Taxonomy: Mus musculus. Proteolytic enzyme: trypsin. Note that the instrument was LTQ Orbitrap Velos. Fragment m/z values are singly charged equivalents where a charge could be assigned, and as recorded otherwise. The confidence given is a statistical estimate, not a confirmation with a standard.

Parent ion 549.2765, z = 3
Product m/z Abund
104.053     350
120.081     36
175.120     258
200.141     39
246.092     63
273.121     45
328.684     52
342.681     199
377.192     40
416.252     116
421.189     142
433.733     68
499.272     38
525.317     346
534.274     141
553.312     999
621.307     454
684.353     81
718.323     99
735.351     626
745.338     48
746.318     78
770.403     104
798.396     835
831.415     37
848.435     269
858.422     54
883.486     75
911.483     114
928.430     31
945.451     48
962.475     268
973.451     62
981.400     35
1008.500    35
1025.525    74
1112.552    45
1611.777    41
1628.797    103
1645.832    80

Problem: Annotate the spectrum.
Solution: 104.053 [immonium M], 175.120 [y1], 246.092 [int(MN)], 273.121 [y2-NH3], 342.681 [b3(2+)], 416.252 [b1], 421.189 [y3], 525.317 [a2], 534.274 [y4], 553.312 [b2], 621.307 [y5], 684.353 [b3], 718.323 [y6-NH3], 735.351 [y6], 770.403 [a4], 798.396 [b4], 831.415 [y7-NH3], 848.435 [y7], 883.486 [a5], 911.483 [b5], 945.451 [y8-NH3], 962.475 [y8], 1008.500 [b6-NH3], 1025.525 [b6], 1112.552 [b7], 1645.832 [p]

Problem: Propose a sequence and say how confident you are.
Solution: (+229.16)-WHMNLNSLMDR (prob. 99%)

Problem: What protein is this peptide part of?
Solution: Endonuclease domain-containing 1 protein (Endod1, Q8C522), residues 174 to 184.